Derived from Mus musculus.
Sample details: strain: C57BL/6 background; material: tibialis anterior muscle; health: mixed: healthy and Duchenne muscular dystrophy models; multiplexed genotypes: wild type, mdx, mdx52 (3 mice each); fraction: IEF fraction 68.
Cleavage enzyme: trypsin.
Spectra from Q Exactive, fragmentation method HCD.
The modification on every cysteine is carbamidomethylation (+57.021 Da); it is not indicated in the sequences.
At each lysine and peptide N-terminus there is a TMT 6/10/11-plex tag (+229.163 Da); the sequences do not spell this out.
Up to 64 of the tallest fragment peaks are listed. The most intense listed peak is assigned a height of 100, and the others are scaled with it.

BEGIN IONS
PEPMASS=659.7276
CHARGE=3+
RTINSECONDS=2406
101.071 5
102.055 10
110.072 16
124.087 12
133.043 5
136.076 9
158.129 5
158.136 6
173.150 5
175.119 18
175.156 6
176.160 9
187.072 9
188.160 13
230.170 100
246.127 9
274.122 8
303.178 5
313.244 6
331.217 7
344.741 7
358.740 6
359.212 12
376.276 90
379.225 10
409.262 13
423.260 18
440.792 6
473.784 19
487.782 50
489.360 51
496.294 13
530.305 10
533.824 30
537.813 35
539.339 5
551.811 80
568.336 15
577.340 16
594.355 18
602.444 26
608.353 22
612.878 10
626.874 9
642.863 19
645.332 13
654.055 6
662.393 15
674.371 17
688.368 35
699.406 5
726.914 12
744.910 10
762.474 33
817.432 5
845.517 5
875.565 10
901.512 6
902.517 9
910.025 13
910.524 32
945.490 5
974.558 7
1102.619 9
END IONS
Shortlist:
* EKEEQICLLK | 99%
Modifications: only the fixed ones; Chemical formula: C79[13C]12H156N17[15N]3O25S; Theoretical neutral mass: 1976.1585 Da; Share of listed intensity explained: 56%; Bonds covered: 9 of 9; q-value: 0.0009; Protein: Golgin subfamily A member 4 (Golga4, Q91VW5); Protein positions: 1491-1500; Taxon: Mus musculus
Interpreted peaks: y1 at 376.276, y2 at 489.360, y3 at 602.444, y4 at 762.474, y5 at 875.565, b1 at 359.212, b2^2 at 358.740, b3 at 845.517, b3^2 at 423.260, b4 at 974.558, b4^2 at 487.782, b5 at 1102.619, b5^2 at 551.811, b6^2 at 608.353, b7^2 at 688.368, b8^2 at 744.910, a1 at 331.217, prec-NH3^3 at 654.055, int. IC-CO at 246.127, int. IC at 274.122, immonium Q at 101.071, immonium E at 102.055, immonium C(cam) at 133.043, intact tag at 230.170